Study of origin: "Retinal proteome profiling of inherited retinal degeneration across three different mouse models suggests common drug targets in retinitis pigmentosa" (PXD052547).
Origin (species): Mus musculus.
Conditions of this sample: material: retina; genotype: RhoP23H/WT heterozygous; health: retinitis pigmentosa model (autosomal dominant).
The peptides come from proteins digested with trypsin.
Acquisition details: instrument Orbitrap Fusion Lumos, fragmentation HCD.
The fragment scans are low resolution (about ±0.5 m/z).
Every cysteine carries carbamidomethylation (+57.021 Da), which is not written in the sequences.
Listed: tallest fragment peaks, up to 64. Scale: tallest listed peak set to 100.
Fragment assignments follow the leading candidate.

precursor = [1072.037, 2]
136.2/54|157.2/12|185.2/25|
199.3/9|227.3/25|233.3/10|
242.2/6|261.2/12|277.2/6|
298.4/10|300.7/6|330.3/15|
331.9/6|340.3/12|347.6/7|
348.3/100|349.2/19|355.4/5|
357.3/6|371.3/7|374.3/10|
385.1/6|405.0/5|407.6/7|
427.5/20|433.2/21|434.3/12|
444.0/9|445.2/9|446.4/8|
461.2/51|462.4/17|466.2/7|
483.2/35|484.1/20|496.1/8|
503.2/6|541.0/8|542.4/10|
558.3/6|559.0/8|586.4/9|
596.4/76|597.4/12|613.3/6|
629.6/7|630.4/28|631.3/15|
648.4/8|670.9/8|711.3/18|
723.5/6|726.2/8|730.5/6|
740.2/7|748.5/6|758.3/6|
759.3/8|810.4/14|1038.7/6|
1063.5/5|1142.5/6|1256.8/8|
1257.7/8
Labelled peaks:
y5	483.2
y6	596.4
y7	711.3
y8	810.4
y12	1256.8
b2	185.2
b3	348.3
b4	461.2
b5	558.3
b7	758.3
y5-NH3	466.2
b7-H2O	740.2
a4	433.2
a7	730.5
a2 or y1-H2O	157.2
immonium Y	136.2
b4 isotope	462.4
y6 isotope	597.4
Peptide call: SPYLPAEEDALFVDLPGGPR (prob. 0.99)
Elemental formula: C98H147N23O31
Matched intensity: 52%
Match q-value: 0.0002
Source protein: Pleckstrin homology domain-containing family A member 7 (Plekha7, Q3UIL6)
Residues: 362-381